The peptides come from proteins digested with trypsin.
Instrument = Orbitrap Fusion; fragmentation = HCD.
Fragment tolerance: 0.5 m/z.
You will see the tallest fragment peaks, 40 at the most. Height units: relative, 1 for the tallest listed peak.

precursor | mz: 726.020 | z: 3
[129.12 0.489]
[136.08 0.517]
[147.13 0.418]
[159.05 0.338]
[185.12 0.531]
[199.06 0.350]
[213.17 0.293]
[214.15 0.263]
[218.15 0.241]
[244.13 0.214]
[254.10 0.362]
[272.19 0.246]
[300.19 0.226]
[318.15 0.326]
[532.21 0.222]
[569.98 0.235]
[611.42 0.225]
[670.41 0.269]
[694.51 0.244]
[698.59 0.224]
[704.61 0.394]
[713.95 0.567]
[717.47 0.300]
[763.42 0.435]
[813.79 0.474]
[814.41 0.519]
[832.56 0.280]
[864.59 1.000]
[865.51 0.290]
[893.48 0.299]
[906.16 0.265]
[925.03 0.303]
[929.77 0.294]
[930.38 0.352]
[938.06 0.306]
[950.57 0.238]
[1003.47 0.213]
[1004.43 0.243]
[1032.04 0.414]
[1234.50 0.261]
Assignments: 147.13: y1; 218.15: y2; 670.41: y12^2; 713.95: y13^2; 763.42: y14^2; 814.41: y15^2; 864.59: y16^2; 930.38: y17^2; 1003.47: y18^2; 1032.04: y19^2; 318.15: b3; 129.12: y1-H2O; 300.19: b3-H2O; 532.21: b5-H2O; 136.08: imm(Y)
Assignment: LGM[+15.9949]MTTVSGVEMSRDLAYAK
Assignment confidence: 0.95
Modifications: oxidation on M3 | Intensity explained: 45% | Bonds covered: 10 of 19 | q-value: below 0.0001 | Precursor neutral mass: 2175.038 Da